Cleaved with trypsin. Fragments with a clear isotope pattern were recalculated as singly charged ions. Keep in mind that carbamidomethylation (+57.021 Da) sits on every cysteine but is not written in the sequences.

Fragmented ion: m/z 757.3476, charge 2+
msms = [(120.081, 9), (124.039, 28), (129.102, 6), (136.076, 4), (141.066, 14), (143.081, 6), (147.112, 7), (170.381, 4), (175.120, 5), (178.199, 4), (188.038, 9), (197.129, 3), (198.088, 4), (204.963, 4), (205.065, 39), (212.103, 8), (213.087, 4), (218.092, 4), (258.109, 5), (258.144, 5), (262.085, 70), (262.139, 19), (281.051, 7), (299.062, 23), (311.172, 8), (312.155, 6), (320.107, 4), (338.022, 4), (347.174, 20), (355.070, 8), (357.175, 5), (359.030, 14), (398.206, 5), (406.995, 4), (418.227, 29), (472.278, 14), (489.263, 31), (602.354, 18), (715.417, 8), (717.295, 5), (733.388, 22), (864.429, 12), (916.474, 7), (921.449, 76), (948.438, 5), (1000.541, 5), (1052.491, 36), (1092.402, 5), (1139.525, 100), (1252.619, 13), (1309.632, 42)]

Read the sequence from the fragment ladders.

The precursor appears at m/z 757.3476 with charge 2+; its neutral mass is 1512.681 Da.

In the y series, reading runs from the C-terminus and begins at water plus a proton (19.018):
y1 147.112: +128.094 = K
y2 262.139: +115.027 = D
y ion 418.227: +156.088 = a mass that would fit R, or G + V
y ion 489.263: +71.036 = A
y ion 602.354: +113.091 = L/I
y ion 733.388: +131.034 = M
y ion 864.429: +131.041 = M
y ion 921.449: +57.020 = G
y ion 1052.491: +131.042 = M
y ion 1139.525: +87.034 = S
y ion 1252.619: +113.094 = L/I
y ion 1309.632: +57.013 = G
From the final y ion to the whole peptide (MH+): 204.06 = a mass that would fit G + M(+15.99)

b ladder, read from the N-terminal end, beginning with a proton (1.007):
b2 205.065: +204.058 = a mass that would fit G + M(+15.99)
b3 262.085: +57.020 = G

Reading, N- to C-terminus: {204.058}GLSMGMMLA{156.088}DK (unresolved stretches are given as masses). L = Leu or Ile.

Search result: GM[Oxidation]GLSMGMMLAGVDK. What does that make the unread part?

204.058 Da is GM[Oxidation], whose residues add up to 204.057.
156.088 Da is GV, whose residues add up to 156.090.
Total: 1512.681 Da calculated, 1512.681 Da from the precursor.

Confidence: very strong, 99%
Labelled peaks: 1139.525 y11; 921.449 y9; 262.085 b3; 1309.632 y13; 205.065 b2; 1052.491 y10; 489.263 y5; 418.227 y4; 733.388 y7; 262.139 y2; 602.354 y6; 141.066 b2-CH4SO; 1252.619 y12; 864.429 y8; 311.172 b4-CH4SO; 147.112 y1; 129.102 y1-H2O; 258.144 internal-GLS; 398.206 b5-CH4SO; 320.107 internal-MGM; 198.088 b3-CH4SO